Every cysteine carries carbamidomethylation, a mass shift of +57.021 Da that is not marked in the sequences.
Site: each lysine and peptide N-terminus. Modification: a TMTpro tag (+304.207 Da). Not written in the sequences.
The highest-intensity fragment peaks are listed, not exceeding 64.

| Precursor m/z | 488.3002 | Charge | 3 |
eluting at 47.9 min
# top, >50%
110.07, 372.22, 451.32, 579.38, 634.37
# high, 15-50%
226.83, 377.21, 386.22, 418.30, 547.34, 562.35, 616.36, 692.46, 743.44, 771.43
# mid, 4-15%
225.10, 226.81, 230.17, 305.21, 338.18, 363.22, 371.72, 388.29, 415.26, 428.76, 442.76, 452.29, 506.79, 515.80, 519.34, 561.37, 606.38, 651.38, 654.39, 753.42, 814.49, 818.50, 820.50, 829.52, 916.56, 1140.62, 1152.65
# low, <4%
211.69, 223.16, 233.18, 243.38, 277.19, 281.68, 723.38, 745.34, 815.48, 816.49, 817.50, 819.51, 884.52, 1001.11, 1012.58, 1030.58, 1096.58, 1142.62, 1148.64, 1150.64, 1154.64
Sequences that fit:
1) LESHLQK (prob. 0.99)
Modified residues: only the fixed ones
Calculated mass: 1461.8801 Da
Precursor error: -0.9 ppm
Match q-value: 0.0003
Stretches of unproven order: none
Identified fragments:
immonium H: 110.07
int(SH): 225.10
y2-NH3++: 281.68
cleaved tag: 305.21
int(SHL): 338.18
b4-H2O++: 377.21
b4++: 386.22
y4++: 415.26
b1: 418.30
b5++: 442.76
y1: 451.32
b6++: 506.79
a2: 519.34
b2: 547.34
y2-H2O: 561.37
y2-NH3: 562.35
y2: 579.38
a3: 606.38
b3-H2O: 616.36
b3: 634.37
y3: 692.46
a4: 743.44
b4-H2O: 753.42
b4: 771.43
y4: 829.52
b5: 884.52
y5: 916.56
b6: 1012.58

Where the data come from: Digestion enzyme: trypsin. The instrument was Orbitrap Fusion Lumos.